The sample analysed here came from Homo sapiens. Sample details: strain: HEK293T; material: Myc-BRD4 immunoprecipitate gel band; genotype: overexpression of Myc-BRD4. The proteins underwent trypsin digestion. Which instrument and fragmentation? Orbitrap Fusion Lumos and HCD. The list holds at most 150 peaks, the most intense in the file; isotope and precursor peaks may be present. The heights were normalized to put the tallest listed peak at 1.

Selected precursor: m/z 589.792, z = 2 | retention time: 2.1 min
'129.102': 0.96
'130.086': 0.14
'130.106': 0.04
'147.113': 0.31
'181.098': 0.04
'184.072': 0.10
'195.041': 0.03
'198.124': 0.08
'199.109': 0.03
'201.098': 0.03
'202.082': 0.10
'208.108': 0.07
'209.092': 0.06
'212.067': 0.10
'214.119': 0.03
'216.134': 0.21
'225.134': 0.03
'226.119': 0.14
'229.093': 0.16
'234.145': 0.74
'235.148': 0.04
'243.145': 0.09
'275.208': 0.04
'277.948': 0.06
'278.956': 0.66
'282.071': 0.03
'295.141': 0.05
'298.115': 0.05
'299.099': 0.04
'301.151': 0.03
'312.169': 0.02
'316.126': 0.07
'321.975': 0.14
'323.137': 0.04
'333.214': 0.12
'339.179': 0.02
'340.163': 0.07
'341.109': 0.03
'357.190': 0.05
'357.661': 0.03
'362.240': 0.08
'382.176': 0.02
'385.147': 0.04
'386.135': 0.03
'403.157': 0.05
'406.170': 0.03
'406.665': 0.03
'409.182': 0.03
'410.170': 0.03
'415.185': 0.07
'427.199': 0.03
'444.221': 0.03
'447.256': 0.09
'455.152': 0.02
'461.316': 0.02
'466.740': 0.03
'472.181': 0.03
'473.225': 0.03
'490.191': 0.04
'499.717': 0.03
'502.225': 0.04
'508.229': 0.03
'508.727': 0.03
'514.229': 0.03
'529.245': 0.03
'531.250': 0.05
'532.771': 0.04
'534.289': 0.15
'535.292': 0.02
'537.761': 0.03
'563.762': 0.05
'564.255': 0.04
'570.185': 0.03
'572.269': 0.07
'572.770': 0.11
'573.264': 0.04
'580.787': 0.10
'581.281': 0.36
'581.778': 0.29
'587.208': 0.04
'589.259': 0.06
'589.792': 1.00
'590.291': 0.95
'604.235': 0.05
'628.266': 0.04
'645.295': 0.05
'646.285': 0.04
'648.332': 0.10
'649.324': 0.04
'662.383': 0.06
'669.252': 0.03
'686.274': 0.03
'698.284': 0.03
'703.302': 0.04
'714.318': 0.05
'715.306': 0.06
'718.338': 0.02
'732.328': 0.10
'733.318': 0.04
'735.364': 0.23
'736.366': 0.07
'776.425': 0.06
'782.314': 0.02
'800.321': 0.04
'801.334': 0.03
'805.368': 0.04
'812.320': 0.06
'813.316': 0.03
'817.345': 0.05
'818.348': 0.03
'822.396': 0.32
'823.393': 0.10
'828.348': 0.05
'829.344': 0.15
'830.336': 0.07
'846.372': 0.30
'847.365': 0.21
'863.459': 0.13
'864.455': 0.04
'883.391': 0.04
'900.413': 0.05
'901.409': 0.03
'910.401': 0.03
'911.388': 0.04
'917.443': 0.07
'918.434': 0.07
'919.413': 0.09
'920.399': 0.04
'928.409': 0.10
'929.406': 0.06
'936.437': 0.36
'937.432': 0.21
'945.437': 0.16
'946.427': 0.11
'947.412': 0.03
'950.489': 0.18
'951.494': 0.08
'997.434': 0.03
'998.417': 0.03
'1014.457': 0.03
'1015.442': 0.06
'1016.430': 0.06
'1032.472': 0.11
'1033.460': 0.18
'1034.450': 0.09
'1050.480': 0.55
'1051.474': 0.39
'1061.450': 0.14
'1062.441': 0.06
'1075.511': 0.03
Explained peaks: y1-H2O 129.102, y1-NH3 130.086, y1-H2O 13C 130.106, y1 147.113, int. NS-H2O 184.072, int. NN-CO 201.098, int. NS 202.082, int. NV 214.119, y2-H2O 216.134, b2-H2O 225.134, b2-NH3 226.119, int. NN 229.093, y2 234.145, y2 13C 235.148, b2 243.145, int. NNS-H2O 298.115, int. SNV 301.151, int. NNS 316.126, y3 333.214, b3-H2O 339.179, b3-NH3 340.163, b3 357.190, b7-H2O^2+ 357.661, int. NNSS 403.157, b4-NH3 427.199, b4 444.221, y4 447.256, b9^2+ 473.225, b10-NH3^2+ 508.229, b10-NH3^2+ 13C 508.727, b5-NH3 514.229, b5 531.250, y5 534.289, y5 13C 535.292, precursor-H2O^2+ 580.787, precursor-NH3^2+ 581.281, precursor-NH3^2+ 13C 581.778, precursor^2+ 589.792, precursor^2+ 13C 590.291, b6-NH3 628.266, b6 645.295, y6 648.332, b7-H2O 714.318, b7-NH3 715.306, y7-NH3 718.338, b7 732.328, y7 735.364, y7 13C 736.366, y8-NH3 805.368, y8 822.396, y8 13C 823.393, b8-NH3 829.344, b8 846.372, a9 917.443, y9-H2O 918.434, y9-NH3 919.413, b9-NH3 928.409, b9-NH3 13C 929.406, y9 936.437, b9 945.437, b10-H2O 1014.457, b10-NH3 1015.442, b10 1032.472, y10-NH3 1033.460, y10 1050.480
Candidate peptides: {"KNNSSNSNVSK": "99%"}
Protein: Bromodomain-containing protein 4 (BRD4, O60885)
Position in protein: 575-585
Protein's organism: Homo sapiens
Measured neutral mass: 1177.569 Da